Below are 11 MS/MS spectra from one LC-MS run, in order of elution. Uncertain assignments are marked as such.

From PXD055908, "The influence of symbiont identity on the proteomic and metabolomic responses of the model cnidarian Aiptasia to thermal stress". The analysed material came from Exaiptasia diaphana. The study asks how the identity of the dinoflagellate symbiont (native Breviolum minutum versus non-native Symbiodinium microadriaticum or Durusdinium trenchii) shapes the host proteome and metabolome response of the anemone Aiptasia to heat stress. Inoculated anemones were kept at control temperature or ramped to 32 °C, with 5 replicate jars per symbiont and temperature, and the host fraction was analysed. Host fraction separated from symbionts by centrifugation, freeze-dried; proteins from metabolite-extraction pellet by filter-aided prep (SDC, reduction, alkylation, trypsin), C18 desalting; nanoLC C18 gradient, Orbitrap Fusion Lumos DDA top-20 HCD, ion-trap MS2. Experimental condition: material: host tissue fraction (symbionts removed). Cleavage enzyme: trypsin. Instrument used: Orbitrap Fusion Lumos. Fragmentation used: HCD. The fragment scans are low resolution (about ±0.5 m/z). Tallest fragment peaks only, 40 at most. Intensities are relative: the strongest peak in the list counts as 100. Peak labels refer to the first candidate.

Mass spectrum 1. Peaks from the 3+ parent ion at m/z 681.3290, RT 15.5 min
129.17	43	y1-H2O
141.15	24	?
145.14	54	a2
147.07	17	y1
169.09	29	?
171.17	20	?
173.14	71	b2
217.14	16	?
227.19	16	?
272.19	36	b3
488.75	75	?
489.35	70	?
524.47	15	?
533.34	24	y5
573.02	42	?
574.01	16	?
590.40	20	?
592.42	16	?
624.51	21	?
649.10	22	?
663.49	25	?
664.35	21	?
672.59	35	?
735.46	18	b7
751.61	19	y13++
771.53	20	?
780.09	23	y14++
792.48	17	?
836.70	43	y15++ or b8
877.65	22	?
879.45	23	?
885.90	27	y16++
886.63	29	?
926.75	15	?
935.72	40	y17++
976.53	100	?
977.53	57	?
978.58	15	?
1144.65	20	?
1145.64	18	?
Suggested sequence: TAVVIGH[Carbamidomethyl]TAEGC[Carbamidomethyl]QQGNTNK
Chance of being right: 0.30
Neutral mass: 2040.965 Da

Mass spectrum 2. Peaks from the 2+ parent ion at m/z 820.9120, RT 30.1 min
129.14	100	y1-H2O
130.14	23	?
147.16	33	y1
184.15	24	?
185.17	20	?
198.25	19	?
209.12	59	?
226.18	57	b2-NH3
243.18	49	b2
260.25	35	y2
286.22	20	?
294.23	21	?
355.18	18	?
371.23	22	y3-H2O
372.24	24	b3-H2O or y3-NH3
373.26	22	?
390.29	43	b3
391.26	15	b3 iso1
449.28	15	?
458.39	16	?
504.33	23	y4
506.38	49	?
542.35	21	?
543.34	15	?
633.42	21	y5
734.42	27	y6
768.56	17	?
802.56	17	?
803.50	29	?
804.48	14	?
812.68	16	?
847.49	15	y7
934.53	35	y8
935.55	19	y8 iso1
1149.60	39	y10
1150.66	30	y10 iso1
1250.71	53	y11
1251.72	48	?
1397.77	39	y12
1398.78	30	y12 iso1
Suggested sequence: NKFTSQSLTEDELK at M+1
Chance of being right: 0.99
Calculated mass: 1638.8101 Da; Neutral mass: 1639.809 Da (M+1 peak)

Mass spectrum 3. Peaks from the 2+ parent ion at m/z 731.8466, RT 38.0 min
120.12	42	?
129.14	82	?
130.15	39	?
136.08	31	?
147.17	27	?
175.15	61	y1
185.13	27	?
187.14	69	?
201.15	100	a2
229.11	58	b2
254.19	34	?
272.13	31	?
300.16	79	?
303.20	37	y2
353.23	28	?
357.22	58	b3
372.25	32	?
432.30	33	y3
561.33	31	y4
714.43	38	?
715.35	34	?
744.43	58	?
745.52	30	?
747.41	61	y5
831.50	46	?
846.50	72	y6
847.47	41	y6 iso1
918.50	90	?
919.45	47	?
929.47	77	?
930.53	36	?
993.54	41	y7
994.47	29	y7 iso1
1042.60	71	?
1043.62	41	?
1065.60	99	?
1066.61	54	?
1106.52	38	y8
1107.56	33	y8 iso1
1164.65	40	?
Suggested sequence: DLQLM[Oxidation]VE[Carbamidomethyl]EEQR
Chance of being right: 0.70
Neutral mass: 1461.679 Da

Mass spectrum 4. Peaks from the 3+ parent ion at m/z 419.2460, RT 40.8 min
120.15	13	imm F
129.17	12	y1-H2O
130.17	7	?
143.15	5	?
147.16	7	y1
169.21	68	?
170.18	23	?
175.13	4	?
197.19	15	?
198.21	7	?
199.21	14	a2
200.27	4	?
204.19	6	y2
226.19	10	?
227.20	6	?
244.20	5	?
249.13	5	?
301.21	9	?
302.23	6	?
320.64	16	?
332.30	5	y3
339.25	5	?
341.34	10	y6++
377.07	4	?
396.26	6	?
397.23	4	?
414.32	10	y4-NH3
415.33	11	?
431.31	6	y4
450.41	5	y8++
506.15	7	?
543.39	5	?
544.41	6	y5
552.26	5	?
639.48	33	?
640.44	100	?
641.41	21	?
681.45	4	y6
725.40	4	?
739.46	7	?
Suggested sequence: LIEFAHIVQGK at M+1
Chance of being right: 0.99
Calculated mass: 1253.7132 Da; Neutral mass: 1254.716 Da (M+1 peak)

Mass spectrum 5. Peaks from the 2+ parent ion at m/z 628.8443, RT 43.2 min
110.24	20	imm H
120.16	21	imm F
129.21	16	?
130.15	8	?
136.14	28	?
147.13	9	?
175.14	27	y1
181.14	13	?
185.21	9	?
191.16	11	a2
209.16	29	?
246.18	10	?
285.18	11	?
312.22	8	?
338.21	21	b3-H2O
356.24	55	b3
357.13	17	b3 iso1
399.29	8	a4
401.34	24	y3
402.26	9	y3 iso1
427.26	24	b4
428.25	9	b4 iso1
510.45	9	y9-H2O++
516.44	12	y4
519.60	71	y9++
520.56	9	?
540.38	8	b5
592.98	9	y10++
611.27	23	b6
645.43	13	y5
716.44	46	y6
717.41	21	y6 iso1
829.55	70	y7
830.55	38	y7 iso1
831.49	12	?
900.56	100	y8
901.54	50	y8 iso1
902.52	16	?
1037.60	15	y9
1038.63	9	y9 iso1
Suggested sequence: AFHALAEDILR at M+1
Chance of being right: 0.99
Calculated mass: 1254.6721 Da; Neutral mass: 1255.674 Da (M+1 peak)

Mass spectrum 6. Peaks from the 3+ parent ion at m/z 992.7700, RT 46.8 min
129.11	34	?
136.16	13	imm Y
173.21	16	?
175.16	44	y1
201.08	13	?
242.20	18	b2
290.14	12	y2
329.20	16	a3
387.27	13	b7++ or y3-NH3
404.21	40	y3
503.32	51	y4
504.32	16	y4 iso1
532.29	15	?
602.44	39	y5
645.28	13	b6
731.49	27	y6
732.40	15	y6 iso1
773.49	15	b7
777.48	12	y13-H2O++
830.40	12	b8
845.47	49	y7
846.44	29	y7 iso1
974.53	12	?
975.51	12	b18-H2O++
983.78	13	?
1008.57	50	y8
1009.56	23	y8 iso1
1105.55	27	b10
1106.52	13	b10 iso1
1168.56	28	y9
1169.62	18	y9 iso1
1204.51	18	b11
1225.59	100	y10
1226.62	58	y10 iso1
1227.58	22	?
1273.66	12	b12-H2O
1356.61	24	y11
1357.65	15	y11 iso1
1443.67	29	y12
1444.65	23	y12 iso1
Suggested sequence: IKDSSNQGC[Carbamidomethyl]DVSLQSMGC[Carbamidomethyl]YNEVVNDR at M+1
Chance of being right: 0.99
Calculated mass: 2974.2855 Da; Neutral mass: 2975.288 Da (M+1 peak)

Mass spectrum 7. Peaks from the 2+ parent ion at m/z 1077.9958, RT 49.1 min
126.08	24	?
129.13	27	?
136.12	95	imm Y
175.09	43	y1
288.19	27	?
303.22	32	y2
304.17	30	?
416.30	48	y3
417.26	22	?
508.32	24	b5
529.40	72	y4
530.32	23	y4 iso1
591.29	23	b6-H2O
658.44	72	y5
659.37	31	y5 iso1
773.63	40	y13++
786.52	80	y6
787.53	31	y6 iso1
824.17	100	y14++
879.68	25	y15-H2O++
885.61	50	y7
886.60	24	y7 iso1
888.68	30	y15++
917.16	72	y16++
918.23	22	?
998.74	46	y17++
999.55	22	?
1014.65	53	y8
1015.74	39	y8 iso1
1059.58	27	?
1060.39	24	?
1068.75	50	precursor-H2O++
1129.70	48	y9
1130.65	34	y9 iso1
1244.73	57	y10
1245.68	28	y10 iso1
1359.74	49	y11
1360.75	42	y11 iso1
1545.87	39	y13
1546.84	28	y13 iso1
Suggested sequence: GTYGETGEDDDEVKELLQR at M+1
Chance of being right: 0.99
Calculated mass: 2152.9760 Da; Neutral mass: 2153.977 Da (M+1 peak)

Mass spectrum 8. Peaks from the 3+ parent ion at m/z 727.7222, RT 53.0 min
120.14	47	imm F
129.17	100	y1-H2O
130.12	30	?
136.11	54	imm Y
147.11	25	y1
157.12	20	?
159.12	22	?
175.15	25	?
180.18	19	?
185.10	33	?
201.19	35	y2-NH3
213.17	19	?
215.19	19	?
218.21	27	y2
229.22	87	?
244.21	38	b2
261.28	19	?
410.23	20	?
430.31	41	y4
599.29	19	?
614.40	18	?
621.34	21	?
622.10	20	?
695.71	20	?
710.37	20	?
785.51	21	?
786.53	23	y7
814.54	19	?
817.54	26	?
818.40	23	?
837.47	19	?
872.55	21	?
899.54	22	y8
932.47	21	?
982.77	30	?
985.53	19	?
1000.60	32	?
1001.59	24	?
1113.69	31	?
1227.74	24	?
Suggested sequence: KDVVIGEETFYLDKIPDAK at M+1
Chance of being right: 0.90
Calculated mass: 2179.1413 Da; Neutral mass: 2180.145 Da (M+1 peak)

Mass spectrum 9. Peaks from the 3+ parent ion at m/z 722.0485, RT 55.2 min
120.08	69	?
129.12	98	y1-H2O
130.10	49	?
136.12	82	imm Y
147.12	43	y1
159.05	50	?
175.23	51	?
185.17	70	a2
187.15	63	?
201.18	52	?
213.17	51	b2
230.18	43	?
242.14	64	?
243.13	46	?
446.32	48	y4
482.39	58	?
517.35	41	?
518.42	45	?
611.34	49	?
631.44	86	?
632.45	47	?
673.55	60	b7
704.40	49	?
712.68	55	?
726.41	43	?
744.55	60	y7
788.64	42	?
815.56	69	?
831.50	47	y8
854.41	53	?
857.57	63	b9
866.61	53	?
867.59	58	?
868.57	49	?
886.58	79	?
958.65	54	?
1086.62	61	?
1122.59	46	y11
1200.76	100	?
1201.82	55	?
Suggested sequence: IVSTSNAPSAIGAYSQAVIADK at M+1
Chance of being right: 0.90
Calculated mass: 2162.1219 Da; Neutral mass: 2163.124 Da (M+1 peak)

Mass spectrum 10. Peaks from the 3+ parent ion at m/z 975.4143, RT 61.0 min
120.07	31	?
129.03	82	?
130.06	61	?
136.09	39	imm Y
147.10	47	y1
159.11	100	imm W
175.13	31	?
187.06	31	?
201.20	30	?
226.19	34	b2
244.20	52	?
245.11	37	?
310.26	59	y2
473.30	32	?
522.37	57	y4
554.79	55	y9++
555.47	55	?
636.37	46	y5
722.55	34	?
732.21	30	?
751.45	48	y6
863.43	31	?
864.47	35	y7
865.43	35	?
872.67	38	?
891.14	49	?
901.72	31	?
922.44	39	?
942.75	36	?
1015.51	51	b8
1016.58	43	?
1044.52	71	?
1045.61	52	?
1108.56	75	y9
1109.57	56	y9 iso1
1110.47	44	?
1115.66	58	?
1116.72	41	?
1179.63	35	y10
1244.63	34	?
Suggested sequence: KPEDWDDEIDGEWEAPM[Oxidation]IDNPDYK at M+1
Chance of being right: 0.90
Calculated mass: 2922.2178 Da; Neutral mass: 2923.221 Da (M+1 peak)

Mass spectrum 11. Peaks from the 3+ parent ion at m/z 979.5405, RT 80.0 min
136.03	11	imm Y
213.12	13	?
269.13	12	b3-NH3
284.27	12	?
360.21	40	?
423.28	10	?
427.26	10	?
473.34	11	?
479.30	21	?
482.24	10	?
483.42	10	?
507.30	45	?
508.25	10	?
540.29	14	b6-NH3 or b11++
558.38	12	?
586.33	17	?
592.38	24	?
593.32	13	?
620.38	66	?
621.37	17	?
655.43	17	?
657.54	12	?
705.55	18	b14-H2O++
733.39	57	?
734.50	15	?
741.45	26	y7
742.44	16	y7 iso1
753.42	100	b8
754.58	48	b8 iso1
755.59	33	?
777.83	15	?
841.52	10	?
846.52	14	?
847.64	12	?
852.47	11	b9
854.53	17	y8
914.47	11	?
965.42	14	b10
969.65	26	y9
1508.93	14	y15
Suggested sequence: VADSSPVPVILYSVPGNTGIDLPADVVIK at M+1
Chance of being right: 0.90
Calculated mass: 2934.5954 Da; Neutral mass: 2935.600 Da (M+1 peak)